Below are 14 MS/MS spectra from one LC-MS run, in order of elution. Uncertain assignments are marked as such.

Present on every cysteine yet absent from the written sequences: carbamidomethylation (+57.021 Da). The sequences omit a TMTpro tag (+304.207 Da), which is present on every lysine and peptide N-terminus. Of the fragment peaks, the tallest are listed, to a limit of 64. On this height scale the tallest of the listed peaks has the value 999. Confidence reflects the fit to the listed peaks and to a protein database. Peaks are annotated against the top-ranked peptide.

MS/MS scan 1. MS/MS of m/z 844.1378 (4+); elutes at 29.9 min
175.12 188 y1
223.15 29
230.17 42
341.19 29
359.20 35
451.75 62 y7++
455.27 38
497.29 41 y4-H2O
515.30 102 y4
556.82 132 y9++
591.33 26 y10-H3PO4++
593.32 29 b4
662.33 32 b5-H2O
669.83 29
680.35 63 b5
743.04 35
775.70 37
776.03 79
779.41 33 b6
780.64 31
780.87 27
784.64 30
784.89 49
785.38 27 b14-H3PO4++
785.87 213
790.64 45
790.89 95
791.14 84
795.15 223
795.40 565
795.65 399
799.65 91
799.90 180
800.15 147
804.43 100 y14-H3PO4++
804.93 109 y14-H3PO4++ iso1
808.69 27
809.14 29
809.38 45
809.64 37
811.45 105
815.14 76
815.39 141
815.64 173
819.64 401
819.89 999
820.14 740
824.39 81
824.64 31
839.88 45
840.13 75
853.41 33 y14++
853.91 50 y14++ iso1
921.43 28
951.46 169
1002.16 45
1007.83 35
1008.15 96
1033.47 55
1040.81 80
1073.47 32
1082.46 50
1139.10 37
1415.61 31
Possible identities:
1) SGSGSVGNGSSRYS[Phospho]PSQNS[Phospho]PIHHIPSRR isolated at M+1 - 55%
2) SGSGSVGNGS[Phospho]SRYSPSQNS[Phospho]PIHHIPSRR isolated at M+1 - 10%
3) SGSGSVGNGSS[Phospho]RYSPSQNS[Phospho]PIHHIPSRR isolated at M+1 - 10%
4) SGSGSVGN[Deamidated]GS[Phospho]SRYSPS[Phospho]QNSPIHHIPSRR - 5%

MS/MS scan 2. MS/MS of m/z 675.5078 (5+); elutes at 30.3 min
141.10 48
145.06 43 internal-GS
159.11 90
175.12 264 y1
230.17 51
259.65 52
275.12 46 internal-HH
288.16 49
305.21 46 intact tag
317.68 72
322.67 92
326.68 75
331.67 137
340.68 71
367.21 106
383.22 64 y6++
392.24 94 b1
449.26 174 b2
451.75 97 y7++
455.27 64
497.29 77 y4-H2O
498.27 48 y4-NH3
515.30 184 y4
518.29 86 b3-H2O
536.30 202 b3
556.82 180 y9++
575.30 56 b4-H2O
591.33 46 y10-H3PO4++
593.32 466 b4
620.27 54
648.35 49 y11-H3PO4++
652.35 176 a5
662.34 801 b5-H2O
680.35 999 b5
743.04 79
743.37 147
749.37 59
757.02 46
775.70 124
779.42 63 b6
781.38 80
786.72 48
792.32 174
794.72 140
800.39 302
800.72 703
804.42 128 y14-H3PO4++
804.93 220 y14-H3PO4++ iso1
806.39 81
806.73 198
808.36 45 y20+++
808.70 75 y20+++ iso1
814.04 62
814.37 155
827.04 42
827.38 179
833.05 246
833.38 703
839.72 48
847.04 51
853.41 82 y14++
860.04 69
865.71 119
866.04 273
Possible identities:
1) SGSGSVGNGSSRYS[Phospho]PSQNS[Phospho]PIHHIPSRR isolated at M+1 - 75%
2) SGSGSVGNGS[Phospho]SRYSPSQNS[Phospho]PIHHIPSRR isolated at M+1 - 10%
3) SGSGSVGNGSS[Phospho]RYSPSQNS[Phospho]PIHHIPSRR isolated at M+1 - 10%

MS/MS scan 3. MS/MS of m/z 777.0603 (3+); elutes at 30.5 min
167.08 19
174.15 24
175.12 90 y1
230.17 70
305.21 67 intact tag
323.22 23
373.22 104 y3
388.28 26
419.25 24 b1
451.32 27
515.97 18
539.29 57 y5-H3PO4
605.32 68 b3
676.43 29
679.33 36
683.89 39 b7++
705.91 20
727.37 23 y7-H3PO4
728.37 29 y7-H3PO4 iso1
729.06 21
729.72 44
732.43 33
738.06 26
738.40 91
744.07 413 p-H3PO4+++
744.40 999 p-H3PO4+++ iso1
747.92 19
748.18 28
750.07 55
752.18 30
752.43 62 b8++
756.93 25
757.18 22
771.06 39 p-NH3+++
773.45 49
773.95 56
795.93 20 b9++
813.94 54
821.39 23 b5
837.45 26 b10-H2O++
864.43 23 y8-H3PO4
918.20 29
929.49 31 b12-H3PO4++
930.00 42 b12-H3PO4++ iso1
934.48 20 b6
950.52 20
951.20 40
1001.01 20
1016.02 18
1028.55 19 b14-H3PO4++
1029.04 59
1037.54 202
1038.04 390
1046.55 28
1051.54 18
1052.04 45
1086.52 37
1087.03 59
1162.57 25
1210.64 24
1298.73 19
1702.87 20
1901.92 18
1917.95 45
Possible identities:
1) NADSEIKHSTPS[Phospho]PTR isolated at M+1 - 55%
2) NADSEIKHST[Phospho]PSPTR isolated at M+1 - 40%

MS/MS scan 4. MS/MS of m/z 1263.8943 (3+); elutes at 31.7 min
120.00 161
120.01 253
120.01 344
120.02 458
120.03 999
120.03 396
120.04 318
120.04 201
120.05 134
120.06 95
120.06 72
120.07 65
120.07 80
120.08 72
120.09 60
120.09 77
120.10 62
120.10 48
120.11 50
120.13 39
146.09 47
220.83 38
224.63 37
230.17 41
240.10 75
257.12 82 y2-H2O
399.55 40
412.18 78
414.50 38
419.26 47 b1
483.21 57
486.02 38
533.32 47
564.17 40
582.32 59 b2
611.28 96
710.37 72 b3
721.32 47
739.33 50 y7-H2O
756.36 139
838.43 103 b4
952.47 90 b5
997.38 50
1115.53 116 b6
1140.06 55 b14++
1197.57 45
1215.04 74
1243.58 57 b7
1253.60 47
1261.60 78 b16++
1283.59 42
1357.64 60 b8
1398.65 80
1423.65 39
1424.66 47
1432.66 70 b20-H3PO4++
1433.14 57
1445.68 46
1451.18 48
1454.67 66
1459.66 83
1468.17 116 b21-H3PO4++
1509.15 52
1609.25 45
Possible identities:
1) NYQQNYQNSESGEKNEGSES[Phospho]APEGQAQQ - 45%
2) NYQQNYQNSESGEKNEGS[Phospho]ESAPEGQAQQ - 40%

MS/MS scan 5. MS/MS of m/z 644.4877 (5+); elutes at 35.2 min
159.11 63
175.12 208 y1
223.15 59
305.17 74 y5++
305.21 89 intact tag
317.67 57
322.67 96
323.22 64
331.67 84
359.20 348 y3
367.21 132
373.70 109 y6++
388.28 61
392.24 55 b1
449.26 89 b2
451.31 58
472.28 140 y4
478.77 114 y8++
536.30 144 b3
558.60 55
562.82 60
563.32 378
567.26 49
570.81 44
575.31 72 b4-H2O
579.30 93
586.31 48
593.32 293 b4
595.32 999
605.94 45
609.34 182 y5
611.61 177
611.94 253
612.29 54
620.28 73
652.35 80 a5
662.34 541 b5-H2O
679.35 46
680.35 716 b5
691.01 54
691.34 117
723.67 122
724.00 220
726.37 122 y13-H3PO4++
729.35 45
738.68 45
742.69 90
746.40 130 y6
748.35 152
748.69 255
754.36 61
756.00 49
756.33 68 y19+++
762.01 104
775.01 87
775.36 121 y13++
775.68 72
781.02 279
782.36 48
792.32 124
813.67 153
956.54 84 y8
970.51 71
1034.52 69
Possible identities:
1) SGSGSVGNGSSRYS[Phospho]PSQNS[Phospho]PIHHIPSR isolated at M+2 - 30%
2) SGSGSVGN[Deamidated]GS[Phospho]SRYSPS[Phospho]QNSPIHHIPSR isolated at M+1 - 30%
3) SGSGSVGNGSSRYS[Phospho]PS[Phospho]QNSPIHHIPSR isolated at M+2 - 15%
4) SGSGSVGNGSS[Phospho]RYSPSQNS[Phospho]PIHHIPSR isolated at M+2 - 5%

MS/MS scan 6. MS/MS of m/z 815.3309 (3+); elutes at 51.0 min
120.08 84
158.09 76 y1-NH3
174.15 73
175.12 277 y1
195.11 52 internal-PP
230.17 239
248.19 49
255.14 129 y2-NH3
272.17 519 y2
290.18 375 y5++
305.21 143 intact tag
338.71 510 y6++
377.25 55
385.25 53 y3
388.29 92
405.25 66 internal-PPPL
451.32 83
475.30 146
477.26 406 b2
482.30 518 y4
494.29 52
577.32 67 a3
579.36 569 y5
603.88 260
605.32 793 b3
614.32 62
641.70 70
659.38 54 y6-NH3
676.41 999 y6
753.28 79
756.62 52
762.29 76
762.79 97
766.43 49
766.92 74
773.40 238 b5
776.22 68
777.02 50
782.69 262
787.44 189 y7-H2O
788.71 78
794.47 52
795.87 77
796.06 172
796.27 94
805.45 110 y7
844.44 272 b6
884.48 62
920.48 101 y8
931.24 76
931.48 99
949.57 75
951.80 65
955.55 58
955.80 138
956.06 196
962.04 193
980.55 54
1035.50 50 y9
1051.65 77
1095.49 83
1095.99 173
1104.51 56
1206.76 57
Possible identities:
1) GDQPAAS[Phospho]DS[Phospho]DDDEPPPLPR isolated at M+1 - 99%
Matched intensity: 62%
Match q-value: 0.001

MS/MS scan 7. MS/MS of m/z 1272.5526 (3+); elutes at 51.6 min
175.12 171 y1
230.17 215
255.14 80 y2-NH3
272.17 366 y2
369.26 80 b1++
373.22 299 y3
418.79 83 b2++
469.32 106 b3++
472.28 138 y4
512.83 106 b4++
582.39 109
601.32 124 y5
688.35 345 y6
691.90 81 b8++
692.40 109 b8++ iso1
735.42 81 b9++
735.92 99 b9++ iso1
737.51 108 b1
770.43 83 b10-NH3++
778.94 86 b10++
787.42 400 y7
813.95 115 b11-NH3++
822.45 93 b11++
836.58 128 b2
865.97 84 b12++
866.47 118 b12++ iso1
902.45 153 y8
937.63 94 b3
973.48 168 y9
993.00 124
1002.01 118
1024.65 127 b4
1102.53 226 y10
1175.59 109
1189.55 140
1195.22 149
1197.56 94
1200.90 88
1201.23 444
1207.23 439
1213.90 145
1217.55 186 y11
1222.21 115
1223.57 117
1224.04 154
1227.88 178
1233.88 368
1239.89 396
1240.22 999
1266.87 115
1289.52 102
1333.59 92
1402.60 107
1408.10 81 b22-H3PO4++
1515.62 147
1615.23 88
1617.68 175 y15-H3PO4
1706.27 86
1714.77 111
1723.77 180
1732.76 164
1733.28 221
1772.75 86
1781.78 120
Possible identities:
1) KVTSPSSSSSSSSS[Phospho]DSES[Phospho]DDEADVSEVTPR isolated at M+1 - 25%
2) KVTSPSSSSSSSSS[Phospho]DS[Phospho]ESDDEADVSEVTPR isolated at M+1 - 20%
3) KVTSPSSSSSSSS[Phospho]SDS[Phospho]ESDDEADVSEVTPR isolated at M+1 - 20%
4) KVTSPSSSSSSSS[Phospho]SDSES[Phospho]DDEADVSEVTPR isolated at M+1 - 20%

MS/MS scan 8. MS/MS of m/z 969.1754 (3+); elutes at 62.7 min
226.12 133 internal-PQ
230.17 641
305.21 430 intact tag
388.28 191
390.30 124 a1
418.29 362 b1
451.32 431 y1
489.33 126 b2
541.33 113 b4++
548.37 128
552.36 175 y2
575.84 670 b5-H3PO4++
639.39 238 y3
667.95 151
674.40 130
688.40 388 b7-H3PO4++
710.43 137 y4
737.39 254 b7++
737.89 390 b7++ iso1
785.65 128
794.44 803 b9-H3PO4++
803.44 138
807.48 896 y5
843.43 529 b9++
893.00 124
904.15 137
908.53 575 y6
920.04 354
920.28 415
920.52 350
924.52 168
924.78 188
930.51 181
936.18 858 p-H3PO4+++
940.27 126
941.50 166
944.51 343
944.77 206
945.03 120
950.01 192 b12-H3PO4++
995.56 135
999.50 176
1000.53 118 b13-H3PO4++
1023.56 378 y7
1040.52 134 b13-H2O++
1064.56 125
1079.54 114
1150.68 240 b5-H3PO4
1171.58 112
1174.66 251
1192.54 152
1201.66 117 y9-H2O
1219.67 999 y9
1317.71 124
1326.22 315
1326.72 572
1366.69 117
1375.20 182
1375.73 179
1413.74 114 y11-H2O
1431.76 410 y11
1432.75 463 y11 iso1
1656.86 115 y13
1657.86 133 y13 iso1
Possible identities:
1) IACKS[Phospho]PQPDPVDTPASTK isolated at M+1 - 99%
Matched intensity: 61%
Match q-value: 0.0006

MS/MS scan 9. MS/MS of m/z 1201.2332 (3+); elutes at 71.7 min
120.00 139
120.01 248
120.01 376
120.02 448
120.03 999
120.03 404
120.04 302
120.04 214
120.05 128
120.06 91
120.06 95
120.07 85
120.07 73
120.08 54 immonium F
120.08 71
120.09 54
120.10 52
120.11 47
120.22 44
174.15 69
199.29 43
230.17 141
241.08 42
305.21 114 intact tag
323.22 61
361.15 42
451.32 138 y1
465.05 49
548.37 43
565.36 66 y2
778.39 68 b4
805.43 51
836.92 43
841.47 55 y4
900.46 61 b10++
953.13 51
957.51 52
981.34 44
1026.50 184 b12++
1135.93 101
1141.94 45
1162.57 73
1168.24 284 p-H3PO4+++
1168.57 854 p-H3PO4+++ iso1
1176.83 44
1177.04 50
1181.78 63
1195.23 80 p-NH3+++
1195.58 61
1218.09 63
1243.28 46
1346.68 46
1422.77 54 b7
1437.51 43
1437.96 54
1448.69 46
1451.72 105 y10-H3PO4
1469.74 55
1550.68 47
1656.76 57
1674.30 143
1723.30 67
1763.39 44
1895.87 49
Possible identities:
1) SQEEPKDTFEHDPSES[Phospho]IDEFNK isolated at M+1 - 50%
2) SQEEPKDTFEHDPS[Phospho]ESIDEFNK isolated at M+1 - 40%

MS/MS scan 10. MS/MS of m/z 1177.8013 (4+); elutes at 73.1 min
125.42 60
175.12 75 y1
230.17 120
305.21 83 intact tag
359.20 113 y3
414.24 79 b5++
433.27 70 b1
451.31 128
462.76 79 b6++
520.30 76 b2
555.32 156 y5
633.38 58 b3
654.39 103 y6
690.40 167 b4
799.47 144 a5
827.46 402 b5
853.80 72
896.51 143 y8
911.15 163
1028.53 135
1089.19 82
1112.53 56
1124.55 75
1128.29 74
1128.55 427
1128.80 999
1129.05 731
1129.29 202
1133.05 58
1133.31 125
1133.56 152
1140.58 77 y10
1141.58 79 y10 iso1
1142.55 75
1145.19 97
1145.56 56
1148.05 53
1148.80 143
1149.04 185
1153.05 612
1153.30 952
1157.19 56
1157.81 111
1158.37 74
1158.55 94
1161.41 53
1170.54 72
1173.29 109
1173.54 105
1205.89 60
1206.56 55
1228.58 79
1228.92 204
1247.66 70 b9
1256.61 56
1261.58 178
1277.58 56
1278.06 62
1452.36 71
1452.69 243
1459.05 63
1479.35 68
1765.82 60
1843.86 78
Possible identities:
1) QSLGHPPPEPGPDRVADAKGDS[Phospho]ES[Phospho]EEDEDLEVPVPSR isolated at M+2 - 90%
Matched intensity: 20%
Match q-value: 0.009

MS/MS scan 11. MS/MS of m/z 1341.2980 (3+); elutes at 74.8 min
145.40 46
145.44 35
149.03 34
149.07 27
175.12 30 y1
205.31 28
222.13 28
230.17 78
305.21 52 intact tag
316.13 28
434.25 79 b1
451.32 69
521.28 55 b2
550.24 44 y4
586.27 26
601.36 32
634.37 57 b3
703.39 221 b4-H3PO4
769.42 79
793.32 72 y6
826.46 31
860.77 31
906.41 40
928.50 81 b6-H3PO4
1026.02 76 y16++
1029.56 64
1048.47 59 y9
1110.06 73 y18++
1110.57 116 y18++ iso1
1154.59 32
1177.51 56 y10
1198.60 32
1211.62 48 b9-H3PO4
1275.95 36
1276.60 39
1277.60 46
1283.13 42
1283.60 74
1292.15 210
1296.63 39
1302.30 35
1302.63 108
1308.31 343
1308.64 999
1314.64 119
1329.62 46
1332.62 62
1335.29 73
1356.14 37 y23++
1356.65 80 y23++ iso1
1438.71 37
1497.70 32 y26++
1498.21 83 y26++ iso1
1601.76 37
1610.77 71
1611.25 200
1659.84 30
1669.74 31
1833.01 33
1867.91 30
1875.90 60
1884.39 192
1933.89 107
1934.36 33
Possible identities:
1) ESIS[Phospho]PQPADSACSSPAPSTGKVEAALNENTCR isolated at M+2 - 90%
Matched intensity: 26%
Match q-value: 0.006

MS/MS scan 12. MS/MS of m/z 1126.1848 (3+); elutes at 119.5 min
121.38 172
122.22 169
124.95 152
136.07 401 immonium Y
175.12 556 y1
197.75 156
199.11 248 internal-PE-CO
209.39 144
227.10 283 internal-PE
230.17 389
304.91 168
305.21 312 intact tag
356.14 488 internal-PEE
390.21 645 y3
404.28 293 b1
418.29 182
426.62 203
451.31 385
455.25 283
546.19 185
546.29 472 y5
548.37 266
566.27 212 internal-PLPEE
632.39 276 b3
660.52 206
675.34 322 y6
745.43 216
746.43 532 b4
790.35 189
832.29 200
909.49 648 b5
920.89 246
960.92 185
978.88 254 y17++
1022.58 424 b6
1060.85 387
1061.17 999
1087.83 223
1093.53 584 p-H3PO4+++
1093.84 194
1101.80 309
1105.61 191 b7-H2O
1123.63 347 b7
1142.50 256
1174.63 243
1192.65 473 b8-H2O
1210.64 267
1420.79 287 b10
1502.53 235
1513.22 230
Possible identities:
1) VLDNYLTSPLPEEVDETS[Phospho]AEDEGVSQR - 55%
2) VLDNYLTSPLPEEVDET[Phospho]SAEDEGVSQR - 35%

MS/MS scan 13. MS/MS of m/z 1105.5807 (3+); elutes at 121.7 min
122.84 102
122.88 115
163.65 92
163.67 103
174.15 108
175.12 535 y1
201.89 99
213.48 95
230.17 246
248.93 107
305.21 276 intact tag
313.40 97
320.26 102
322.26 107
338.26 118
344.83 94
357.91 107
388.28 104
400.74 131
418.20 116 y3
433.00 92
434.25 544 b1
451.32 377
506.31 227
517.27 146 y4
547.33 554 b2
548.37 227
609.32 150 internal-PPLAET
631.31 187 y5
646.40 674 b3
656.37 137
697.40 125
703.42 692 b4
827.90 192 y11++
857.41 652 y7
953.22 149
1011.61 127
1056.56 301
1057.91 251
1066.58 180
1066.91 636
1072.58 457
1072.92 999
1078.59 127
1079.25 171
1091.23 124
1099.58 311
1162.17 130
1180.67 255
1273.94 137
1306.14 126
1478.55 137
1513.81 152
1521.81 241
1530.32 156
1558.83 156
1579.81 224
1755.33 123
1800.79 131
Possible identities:
1) ELVGPPLAETVFTPKTS[Phospho]PENVQDR isolated at M+2 - 80%
2) ELVGPPLAETVFTPKT[Phospho]SPENVQDR isolated at M+2 - 5%

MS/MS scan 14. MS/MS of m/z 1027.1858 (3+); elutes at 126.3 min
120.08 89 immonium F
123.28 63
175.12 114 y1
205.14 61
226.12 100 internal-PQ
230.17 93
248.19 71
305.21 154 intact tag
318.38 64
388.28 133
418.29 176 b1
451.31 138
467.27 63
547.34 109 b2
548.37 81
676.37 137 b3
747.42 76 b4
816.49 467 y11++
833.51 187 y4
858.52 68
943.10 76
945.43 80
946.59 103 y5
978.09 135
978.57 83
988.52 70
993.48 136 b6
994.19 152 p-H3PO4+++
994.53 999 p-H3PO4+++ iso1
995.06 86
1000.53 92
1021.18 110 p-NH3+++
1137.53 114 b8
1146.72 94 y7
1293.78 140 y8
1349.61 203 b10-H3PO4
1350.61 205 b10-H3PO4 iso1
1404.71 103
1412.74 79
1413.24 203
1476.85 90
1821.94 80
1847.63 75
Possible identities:
1) IEEAMDGSET[Phospho]PQLFTVLPEKR isolated at M+1 - 95%
Matched intensity: 65%
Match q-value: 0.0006

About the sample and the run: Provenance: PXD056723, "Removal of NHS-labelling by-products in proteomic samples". The study's record names Homo sapiens and Bos taurus. Sample conditions: strain: Expi293; material: cell line tryptic peptides; treatment: pooled quench conditions; extract: phosphopeptide enriched (Zr IMAC); pooled channels: Tris, hydroxylamine, methylamine quench. Enzyme used for proteolysis: trypsin. Fragmentation was carried out by HCD, with Orbitrap Ascend as the instrument.